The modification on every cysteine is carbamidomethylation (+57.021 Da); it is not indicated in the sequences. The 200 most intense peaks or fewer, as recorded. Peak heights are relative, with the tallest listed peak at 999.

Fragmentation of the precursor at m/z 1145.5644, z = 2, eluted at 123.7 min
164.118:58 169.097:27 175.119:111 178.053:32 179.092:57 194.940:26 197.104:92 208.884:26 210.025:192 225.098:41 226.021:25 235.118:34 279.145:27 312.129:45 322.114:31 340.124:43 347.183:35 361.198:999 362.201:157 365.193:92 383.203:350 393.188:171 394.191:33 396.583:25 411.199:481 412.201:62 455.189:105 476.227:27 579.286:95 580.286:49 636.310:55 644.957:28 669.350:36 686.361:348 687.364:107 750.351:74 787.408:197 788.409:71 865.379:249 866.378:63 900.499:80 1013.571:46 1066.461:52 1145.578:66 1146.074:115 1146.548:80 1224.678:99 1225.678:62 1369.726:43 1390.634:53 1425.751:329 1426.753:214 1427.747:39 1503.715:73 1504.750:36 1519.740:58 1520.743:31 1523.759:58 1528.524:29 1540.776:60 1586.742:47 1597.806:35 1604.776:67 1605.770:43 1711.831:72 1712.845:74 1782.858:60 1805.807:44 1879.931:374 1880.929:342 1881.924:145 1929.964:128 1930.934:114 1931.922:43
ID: VSSHPAGGGN[Deamidated]GGSPNLLTPLDWR
Match probability: 99%
Molecular formula: C99H152N30O33
Calculated mass: 2289.1138 Da
Precursor mass error: +0.2 ppm
Bonds covered: 15 of 22
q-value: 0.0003
From protein: Ribosomal protein L2, putative (LtaPh_0802700, A0A640KEJ0)
Neutral mass: 2289.114 Da
Order not fixed by the main ion series: V1-H4, G11-S13, P14-N15, P19-L20
Ion assignments: 169.097 = b2-H2O, 175.119 = y1, 197.104 = internal SH-CO, 225.098 = internal SH, 235.118 = internal HP, 312.129 = internal SSH, 361.198 = y2, 362.201 = y2 13C, 383.203 = a4, 393.188 = b4-H2O, 394.191 = b4-H2O 13C, 411.199 = b4, 412.201 = b4 13C, 455.189 = internal PAGGGN[Deamidated], 476.227 = y3, 579.286 = b6, 580.286 = b6 13C, 636.310 = b7, 686.361 = y5, 687.364 = y5 13C, 750.351 = b9, 787.408 = y6, 788.409 = y6 13C, 865.379 = b10, 866.378 = b10 13C, 900.499 = y7, 1013.571 = y8, 1066.461 = b13, 1224.678 = y10, 1225.678 = y10 13C, 1390.634 = b16, 1425.751 = y13, 1426.753 = y13 13C, 1427.747 = y13 13C2, 1503.715 = b17, 1523.759 = y14-NH3, 1540.776 = y14, 1586.742 = b18-H2O, 1597.806 = y15, 1604.776 = b18, 1605.770 = b18 13C, 1711.831 = y17, 1712.845 = y17 13C, 1782.858 = y18, 1879.931 = y19, 1880.929 = y19 13C, 1881.924 = y19 13C2

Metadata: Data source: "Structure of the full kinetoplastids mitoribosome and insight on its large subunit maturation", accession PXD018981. The study's record names Leishmania tarentolae and Trypanosoma cruzi cruzi. Digested with trypsin. Instrument = Q Exactive; fragmentation = HCD.